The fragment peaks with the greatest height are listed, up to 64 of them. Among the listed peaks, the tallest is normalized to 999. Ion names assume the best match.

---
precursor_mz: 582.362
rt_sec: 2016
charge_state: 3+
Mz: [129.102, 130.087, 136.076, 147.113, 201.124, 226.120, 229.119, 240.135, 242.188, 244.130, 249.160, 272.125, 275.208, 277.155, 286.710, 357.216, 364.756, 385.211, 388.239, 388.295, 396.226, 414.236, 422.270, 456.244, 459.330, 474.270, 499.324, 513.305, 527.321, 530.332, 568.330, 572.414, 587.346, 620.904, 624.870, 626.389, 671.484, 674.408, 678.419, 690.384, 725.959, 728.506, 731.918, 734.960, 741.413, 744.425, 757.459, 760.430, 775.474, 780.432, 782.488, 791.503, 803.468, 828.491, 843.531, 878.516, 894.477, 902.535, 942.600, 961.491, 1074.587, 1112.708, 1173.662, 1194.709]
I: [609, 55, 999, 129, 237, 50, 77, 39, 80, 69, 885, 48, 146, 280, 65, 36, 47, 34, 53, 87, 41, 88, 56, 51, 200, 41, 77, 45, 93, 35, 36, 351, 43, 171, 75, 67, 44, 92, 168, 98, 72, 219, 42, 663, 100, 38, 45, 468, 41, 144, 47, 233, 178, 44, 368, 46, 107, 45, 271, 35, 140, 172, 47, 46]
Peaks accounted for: 147.113: y1 +K; 275.208: y2 +K; 388.295: y3 +L; 459.330: y4 +A; 572.414: y5 +L; 286.710: y5(2+); 671.484: y6 +V; 728.506: y7 +G; 364.756: y7(2+); 843.531: y8 +D; 422.270: y8(2+); 942.600: y9 +V; 1112.708: y11 +GI; 620.904: y12(2+) +K; 678.419: y13(2+) +D; 734.960: y14(2+) +L; 791.503: y15(2+) +L; 277.155: b2 +YL; 690.384: b6; 803.468: b7 +I; 902.535: b8 +V; 1074.587: b10 +DG; 1173.662: b11 +V; 129.102: y1-H2O; 130.087: y1-NH3; 725.959: y14-H2O(2+); 249.160: a2; 775.474: a7; 201.124: internal-LD-CO; 229.119: internal-LD; 242.188: internal-LK; 244.130: internal-DK; 272.125: internal-VDG; 357.216: internal-LDK; 385.211: internal-GIVD; 414.236: internal-LDKG; 136.076: immonium Y
Peptide: YLLDKGIVDGVLALKK (near certain)
Modifications: none | Molecular formula: C82H141N19O22 | Monoisotopic mass: 1744.0499 Da | Intensity explained: 79% | Bond coverage: 15 of 15 | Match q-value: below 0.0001 | Protein: F420-dependent formate dehydrogenase 1 subunit beta (fdhB1, Q6LXQ2) | Location: 31-46 | Species: Methanococcus maripaludis | Order taken from the database: none

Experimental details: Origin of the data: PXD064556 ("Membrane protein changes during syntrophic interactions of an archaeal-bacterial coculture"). Species in the dataset: Nitratidesulfovibrio vulgaris str. Hildenborough and Methanococcus maripaludis S2. The sample: treatment: monoculture; material: whole cells; medium: CCMA medium, anaerobic, 37 °C; time: stationary phase. The protein sample was treated with trypsin for digestion. Run on Orbitrap Exploris 480, fragmented with HCD.